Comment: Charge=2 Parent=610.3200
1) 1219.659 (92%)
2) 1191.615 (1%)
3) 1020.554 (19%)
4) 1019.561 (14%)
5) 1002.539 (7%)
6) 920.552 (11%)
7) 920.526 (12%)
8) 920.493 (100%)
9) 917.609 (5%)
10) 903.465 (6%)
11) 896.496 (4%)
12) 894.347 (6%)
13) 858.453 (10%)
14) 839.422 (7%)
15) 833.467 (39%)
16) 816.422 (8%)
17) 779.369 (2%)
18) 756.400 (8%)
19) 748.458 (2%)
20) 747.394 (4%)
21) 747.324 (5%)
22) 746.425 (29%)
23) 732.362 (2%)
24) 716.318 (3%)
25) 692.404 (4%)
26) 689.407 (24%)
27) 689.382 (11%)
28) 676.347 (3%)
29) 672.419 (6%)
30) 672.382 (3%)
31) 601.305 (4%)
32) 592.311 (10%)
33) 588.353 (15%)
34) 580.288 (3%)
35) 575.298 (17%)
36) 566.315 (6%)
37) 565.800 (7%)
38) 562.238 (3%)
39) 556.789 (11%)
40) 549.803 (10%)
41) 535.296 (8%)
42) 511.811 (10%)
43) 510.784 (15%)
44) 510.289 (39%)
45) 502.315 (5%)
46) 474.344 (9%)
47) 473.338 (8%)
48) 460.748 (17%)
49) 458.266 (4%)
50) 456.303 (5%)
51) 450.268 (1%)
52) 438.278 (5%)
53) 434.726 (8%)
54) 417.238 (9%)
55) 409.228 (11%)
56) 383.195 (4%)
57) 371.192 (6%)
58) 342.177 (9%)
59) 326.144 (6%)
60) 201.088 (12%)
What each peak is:
mz,ion
588.353,y5
689.407,y6
746.425,y7
833.467,y8
417.238,y8++
920.493,y9
460.748,y9++
1019.561,y10
510.289,y10++
201.088,b2
747.324,b8
456.303,y4-NH3
672.382,y6-NH3
816.422,y8-NH3
903.465,y9-NH3
1002.539,y10-NH3
565.800,y11-H2O++
Proposed peptide: AEVSSGTDIGKR - 99%
Mods: none; Elemental formula: C49H86N16O20; Calculated monoisotopic mass: 1218.6204 Da; Bond coverage: 7 of 11; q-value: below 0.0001; Order taken from the database: A1-E2, I9-R12

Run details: Sample origin: Arabidopsis thaliana. Experimental condition: material: seedlings; time: 10 days; extract: anti-GFP immunoprecipitation. The proteins underwent trypsin digestion. Peptides were fragmented with CID and the spectra were recorded on timsTOF Pro.